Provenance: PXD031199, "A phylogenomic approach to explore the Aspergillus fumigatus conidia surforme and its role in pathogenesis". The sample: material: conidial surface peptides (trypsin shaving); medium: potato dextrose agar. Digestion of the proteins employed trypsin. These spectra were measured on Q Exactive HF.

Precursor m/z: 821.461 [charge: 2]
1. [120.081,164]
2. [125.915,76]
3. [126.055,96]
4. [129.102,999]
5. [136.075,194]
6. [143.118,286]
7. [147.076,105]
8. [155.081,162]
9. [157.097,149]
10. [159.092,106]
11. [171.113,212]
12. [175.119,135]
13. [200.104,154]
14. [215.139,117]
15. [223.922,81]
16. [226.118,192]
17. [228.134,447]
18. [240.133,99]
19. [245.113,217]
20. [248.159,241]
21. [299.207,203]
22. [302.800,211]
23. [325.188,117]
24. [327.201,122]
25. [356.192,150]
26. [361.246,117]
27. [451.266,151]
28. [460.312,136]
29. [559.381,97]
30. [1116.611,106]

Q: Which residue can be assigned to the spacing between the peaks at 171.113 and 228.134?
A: Difference 57.021, in line with glycine (G) (residue mass 57.021).

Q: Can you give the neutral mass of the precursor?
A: 1640.907 Da, which is the difference m/z − 1.00728 multiplied by 2.

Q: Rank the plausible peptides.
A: AVGVQATENGGVVVITK
How sure: 0.99

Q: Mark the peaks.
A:
129.10	y1-H2O
143.12	a2
171.11	b2
228.13	b3
248.16	y2
299.21	a4
327.20	b4
356.19	internal-GVQA
361.25	y3
460.31	y4
559.38	y5
1116.61	y11

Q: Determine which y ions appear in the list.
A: y2, y3, y4, y5 and y11.

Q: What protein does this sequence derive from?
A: Ribosomal eL28/Mak16 domain-containing protein (Aud_004884, A0A8E0QSB6, Aspergillus udagawae), residues 58 to 74; the same sequence is also encoded elsewhere (other genes: 3).

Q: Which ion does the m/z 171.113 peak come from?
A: m/z 171.113 is b2: the first 2 residues (AV), charge 1+.

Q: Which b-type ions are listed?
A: b2, b3 and b4.